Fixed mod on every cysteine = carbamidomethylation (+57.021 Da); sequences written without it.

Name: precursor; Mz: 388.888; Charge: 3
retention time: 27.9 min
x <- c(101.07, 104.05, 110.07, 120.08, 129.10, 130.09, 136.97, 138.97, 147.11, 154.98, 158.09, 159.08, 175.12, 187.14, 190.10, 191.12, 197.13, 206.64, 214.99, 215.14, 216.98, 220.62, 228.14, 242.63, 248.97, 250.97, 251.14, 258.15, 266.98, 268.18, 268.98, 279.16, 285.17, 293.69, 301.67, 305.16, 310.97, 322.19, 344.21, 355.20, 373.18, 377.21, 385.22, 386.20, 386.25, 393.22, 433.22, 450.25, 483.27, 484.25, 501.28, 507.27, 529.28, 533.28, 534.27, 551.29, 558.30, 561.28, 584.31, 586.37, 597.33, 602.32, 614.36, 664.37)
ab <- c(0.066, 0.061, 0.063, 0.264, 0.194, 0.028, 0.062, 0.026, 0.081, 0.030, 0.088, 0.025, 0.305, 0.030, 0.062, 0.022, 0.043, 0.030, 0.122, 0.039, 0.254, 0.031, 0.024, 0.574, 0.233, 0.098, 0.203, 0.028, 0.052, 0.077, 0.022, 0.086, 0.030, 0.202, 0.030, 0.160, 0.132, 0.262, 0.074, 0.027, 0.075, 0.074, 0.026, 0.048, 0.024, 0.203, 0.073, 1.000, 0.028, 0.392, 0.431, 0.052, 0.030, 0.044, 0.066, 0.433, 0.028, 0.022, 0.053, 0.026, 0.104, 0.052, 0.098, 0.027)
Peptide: KRTDLTGAFR
Est. probability: 0.99
Competing matches: none in contention
Chemical formula: C50H85N17O15
Calculated monoisotopic mass: 1163.6411 Da
Intensity explained: 65%
Organism: Homo sapiens
Measured neutral mass: 1163.642 Da
Labelled peaks: immonium F (120.08), y1-NH3+ (158.09), internal-TG (159.08), y1+ (175.12), b4-NH3++ (242.63), b4++ (251.14), b2-NH3+ (268.18), y2-NH3+ (305.16), y2+ (322.19), internal-RTD (373.18), b3+ (386.25), y3+ (393.22), y4-NH3+ (433.22), y4+ (450.25), b4-H2O+ (483.27), b4-NH3+ (484.25), b4+ (501.28), y5-H2O+ (533.28), y5-NH3+ (534.27), y5+ (551.29), a5+ (586.37), b5-NH3+ (597.33), b5+ (614.36), y6+ (664.37)

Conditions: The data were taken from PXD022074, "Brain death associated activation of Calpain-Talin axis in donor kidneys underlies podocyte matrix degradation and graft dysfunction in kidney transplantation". This one is from Homo sapiens. Recorded for this sample: run type: fraction series; material: kidney cortex biopsy, pooled; fraction: gel slice 14. Enzymatic digestion was performed using trypsin. MS instrument: Q Exactive HF.